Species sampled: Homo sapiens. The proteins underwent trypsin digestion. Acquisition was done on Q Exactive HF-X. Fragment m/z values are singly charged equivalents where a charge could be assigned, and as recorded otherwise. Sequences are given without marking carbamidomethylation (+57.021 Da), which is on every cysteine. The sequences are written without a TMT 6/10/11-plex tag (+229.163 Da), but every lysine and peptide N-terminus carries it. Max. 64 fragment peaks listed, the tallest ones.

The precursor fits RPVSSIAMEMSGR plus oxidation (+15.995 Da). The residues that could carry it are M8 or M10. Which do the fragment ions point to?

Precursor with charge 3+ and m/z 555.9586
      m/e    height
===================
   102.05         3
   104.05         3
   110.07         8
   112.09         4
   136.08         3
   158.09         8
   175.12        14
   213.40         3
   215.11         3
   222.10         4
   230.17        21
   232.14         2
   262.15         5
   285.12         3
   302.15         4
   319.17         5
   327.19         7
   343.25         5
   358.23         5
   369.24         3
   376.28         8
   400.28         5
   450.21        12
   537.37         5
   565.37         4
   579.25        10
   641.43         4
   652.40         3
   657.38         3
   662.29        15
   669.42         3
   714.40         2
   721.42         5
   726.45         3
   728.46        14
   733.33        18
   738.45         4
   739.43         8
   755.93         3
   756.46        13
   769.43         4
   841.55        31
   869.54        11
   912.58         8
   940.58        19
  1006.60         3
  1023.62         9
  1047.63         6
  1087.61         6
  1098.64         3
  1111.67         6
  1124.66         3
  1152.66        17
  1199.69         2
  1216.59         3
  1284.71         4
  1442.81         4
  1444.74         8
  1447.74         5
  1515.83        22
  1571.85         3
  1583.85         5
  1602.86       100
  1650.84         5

On the basis of y4 at 450.21, y5 at 579.25 and b8 at 1087.61, the site that fits is M8, not M10. Answer: M8 (RPVSSIAM(ox)EMSGR).

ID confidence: 0.99
Labelled peaks: 102.05 (E immonium), 104.05 (M immonium), 112.09 (R-NH3 immonium), 158.09 (y1-NH3), 175.12 (y1), 215.11 (y2-NH3), 230.17 (tag ion), 232.14 (y2), 302.15 (y3-NH3), 319.17 (y3), 450.21 (y4), 565.37 (b3-NH3), 579.25 (y5), 641.43 (a4), 652.40 (b4-NH3), 662.29 (y6-CH4SO), 669.42 (b4), 728.46 (a5), 733.33 (y7-CH4SO), 738.45 (b5-H2O), 739.43 (b5-NH3), 756.46 (b5), 841.55 (a6), 869.54 (b6), 912.58 (a7), 940.58 (b7), 1023.62 (b8-CH4SO), 1087.61 (b8), 1152.66 (b9-CH4SO), 1216.59 (y12-CH4SO)